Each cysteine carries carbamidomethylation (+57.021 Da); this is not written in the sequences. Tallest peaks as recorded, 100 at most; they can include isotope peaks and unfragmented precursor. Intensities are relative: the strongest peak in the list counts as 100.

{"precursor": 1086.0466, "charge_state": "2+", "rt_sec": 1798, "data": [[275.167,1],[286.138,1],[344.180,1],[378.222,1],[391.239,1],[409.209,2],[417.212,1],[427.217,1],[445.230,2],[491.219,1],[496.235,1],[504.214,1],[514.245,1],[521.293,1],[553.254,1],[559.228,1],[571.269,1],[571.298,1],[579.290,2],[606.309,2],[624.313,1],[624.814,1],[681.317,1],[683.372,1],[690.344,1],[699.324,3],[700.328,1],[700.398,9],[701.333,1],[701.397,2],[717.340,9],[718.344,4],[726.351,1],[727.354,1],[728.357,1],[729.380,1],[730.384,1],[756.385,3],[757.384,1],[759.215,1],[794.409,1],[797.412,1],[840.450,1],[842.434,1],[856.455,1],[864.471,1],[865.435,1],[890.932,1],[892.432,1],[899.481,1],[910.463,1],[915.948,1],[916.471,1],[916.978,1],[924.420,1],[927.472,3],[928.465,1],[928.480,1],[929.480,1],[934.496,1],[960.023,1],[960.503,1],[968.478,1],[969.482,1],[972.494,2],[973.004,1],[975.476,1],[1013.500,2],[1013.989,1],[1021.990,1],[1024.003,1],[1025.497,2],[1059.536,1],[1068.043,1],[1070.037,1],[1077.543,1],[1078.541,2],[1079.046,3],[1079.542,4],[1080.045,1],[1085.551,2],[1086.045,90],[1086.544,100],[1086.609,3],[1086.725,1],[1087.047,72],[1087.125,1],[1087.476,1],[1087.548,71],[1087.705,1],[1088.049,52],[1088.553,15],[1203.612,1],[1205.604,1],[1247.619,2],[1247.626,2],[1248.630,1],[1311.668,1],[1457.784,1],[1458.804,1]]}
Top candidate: HDVQVFIEGPGHVPMHMIK [90%]
PTMs: none
Elemental formula: C98H151N27O25S2
Error: -1.4 ppm
Bonds covered: 7 of 18
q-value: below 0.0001
Stretches of unproven order: H1-V3, Q4-V5, I7-E8, P10-V13, P14-H16, M17-K19
Explained peaks: 391.239 = y_3, 756.385 = y_6, 1203.612 = y_11, 910.463 = y_16++, 579.290 = b_5, 726.351 = b_6, 968.478 = b_8, 1025.497 = b_9, 890.932 = b_16++, 975.476 = y_8-NH3, 1077.543 = precursor-NH3++, 1086.045 = precursor++, 727.354 = b_6 13C, 728.357 = b_6 13C2, 757.384 = y_6 13C, 969.482 = b_8 13C, 1086.544 = precursor++ 13C, 1087.047 = precursor++ 13C2, 1087.548 = precursor++ 13C3

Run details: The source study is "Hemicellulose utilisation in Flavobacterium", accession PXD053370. The material is from Flavobacterium sp. F52. Sample conditions: strain: DSM2064 (UW101); material: whole cells; medium: minimal A medium with xyloglucan. The enzyme used for digestion was trypsin. The measurements were made on Orbitrap Fusion.